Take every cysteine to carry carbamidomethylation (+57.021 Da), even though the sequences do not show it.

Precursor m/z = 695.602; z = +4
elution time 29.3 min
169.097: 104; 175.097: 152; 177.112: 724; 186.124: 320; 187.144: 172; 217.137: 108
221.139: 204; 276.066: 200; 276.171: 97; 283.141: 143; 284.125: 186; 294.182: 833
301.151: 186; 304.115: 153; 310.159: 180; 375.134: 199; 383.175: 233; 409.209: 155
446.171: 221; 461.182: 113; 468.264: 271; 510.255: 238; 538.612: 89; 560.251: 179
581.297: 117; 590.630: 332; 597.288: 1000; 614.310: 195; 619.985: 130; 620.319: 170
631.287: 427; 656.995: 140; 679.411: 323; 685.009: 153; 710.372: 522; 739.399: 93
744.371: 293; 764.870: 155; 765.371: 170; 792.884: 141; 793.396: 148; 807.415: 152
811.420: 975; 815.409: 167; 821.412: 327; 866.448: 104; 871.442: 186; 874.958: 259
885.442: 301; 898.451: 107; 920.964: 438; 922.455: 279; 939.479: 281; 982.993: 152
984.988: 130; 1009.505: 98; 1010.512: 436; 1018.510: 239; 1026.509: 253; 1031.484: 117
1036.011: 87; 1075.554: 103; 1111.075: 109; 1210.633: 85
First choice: GKDCVAIATDHRFGIQAQTISTDFK (99%)
Molecular formula: C120H191N35O39S
Theoretical neutral mass: 2778.3759 Da
Intensity explained: 73%
Cleavages seen: 18 of 24
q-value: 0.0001
Identified fragments: 169.097 is b2-NH3 | 186.124 is b2 | 276.066 is DC internal | 276.171 is y2-H2O | 283.141 is b3-H2O | 284.125 is b3-NH3 | 294.182 is y2 | 301.151 is b3 | 304.115 is STD internal | 375.134 is DCV internal | 409.209 is y3 | 446.171 is DCVA internal | 461.182 is b4 | 510.255 is y4 | 560.251 is b5 | 590.630 is b16+++ | 597.288 is y5 | 614.310 is b17+++ | 631.287 is b6 | 656.995 is b18+++ | 710.372 is y6 | 744.371 is b7 | 764.870 is b14++ | 765.371 is b14++ isotope | 811.420 is y7 | 815.409 is b8 | 821.412 is b15++ | 866.448 is y15-NH3++ | 874.958 is y15++ | 885.442 is b16++ | 898.451 is b9-H2O | 920.964 is b17++ | 922.455 is y8-NH3 | 939.479 is y8 | 982.993 is y17++ | 984.988 is b18++ | 1009.505 is y18-H2O++ | 1010.512 is y9 | 1018.510 is y18++ | 1026.509 is b19-H2O++ | 1031.484 is b10

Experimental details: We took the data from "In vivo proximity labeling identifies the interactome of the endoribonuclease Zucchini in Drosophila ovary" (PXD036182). The biological material was derived from Drosophila melanogaster. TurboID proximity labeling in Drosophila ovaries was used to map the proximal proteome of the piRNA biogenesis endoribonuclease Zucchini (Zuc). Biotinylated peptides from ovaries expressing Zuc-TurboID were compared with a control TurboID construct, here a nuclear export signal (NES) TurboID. The sample: material: ovary; genotype: transgenic Zucchini-TurboID; treatment: bait: Zucchini-TurboID; extract: streptavidin-enriched biotinylated peptides. Protein digestion was performed with trypsin. Instrument used: Orbitrap Eclipse. Fragmentation used: HCD.